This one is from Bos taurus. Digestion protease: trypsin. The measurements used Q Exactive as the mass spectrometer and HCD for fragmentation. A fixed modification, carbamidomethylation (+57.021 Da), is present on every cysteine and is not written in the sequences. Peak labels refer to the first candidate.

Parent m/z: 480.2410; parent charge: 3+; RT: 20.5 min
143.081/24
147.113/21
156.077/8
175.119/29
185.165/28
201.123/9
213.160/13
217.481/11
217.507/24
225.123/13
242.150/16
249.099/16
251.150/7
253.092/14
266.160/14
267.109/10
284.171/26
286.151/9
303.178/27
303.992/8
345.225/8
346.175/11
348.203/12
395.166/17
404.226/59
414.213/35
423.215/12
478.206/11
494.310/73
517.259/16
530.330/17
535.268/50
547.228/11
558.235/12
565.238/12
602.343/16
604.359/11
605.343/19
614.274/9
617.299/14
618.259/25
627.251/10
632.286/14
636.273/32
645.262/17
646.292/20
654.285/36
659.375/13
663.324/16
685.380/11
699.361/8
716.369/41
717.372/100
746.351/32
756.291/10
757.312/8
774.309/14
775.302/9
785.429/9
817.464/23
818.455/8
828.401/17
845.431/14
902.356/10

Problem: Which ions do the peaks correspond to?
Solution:
y(1) +K 147.113
y(2) +H 284.171
y(4) +PL 494.310
y(6) +YQ 785.429
b(2) +EH 267.109
b(3) +Q 395.166
b(6) +TSA 654.285
y(2)-H2O 266.160
y(5)-NH3 605.343
y(5)-NH3++ 303.178
b(2)-H2O 249.099
b(4)-H2O 478.206
b(5)-H2O 565.238
b(6)-H2O 636.273
int. PLH 348.203

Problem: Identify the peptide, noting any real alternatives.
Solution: EHQTSAYQPLHK
Confidence: 0.99
Other contenders: none in contention
Probable second peptide in the scan: AADHYSEQMTQR (3+), giving b(2) 143.081, y(1) 175.119, y(3) 404.226, y(4) 535.268, b(5) 558.235, b(6) 645.262, y(5) 663.324, b(7) 774.309